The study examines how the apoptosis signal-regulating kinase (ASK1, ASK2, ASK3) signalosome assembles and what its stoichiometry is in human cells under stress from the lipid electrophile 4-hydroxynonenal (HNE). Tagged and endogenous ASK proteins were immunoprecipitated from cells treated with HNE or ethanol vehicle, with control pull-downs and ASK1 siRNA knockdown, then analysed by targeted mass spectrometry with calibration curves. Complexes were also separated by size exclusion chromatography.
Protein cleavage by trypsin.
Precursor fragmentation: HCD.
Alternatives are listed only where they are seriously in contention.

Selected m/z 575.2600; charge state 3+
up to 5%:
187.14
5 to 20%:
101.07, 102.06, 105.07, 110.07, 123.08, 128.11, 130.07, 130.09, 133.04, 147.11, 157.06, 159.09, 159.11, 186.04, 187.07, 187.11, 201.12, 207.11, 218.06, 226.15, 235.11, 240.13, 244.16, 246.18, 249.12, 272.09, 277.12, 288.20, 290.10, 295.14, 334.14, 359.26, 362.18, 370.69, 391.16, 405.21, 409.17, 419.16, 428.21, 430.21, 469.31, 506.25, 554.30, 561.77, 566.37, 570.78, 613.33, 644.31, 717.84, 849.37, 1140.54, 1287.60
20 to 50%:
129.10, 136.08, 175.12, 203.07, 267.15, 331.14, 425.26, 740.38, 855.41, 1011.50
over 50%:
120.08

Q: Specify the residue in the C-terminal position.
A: Arginine, symbol R.

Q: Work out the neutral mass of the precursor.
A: From (m/z − 1.00728) × 3 we get 1722.758 Da.

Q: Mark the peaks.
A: 175.12 = y1 +R, 288.20 = y2 +I, 425.26 = y3 +H, 554.30 = y4 +E, 740.38 = y5 +W, 370.69 = y5^2+, 855.41 = y6 +D, 428.21 = y6^2+, 1011.50 = y8 +GV, 506.25 = y8^2+, 1140.54 = y9 +E, 570.78 = y9^2+, 1287.60 = y10 +F, 644.31 = y10^2+, 717.84 = y11^2+ +F, 203.07 = b2 +SN[Deamidated], 290.10 = b3 +S, 362.18 = y5-NH3^2+, 561.77 = y9-H2O^2+, 186.04 = b2-NH3, 272.09 = b3-H2O, 419.16 = b4-H2O, 187.07 = int(EG), 207.11 = int(SF-CO), 235.11 = int(SF), 249.12 = int(FE-CO), 267.15 = int(FF-CO), 277.12 = int(FE), 295.14 = int(FF), 334.14 = int(FEG), 102.06 = immonium E, 110.07 = immonium H, 120.08 = immonium F, 159.09 = immonium W

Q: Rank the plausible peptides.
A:
1. SN[Deamidated]SFFEGVDWEHIR | 0.90

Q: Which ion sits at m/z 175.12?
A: m/z 175.12 = y1; the last residue (R), charge 1+.

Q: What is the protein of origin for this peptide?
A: Serine/threonine-protein kinase 38 (STK38, Q15208), residues 378 to 391.

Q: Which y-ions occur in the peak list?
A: y1, y2, y3, y4, y5, y6, y8, y9, y10 and y11.

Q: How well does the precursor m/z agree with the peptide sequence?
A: Theory gives m/z 575.2619; the error is then -3.3 ppm.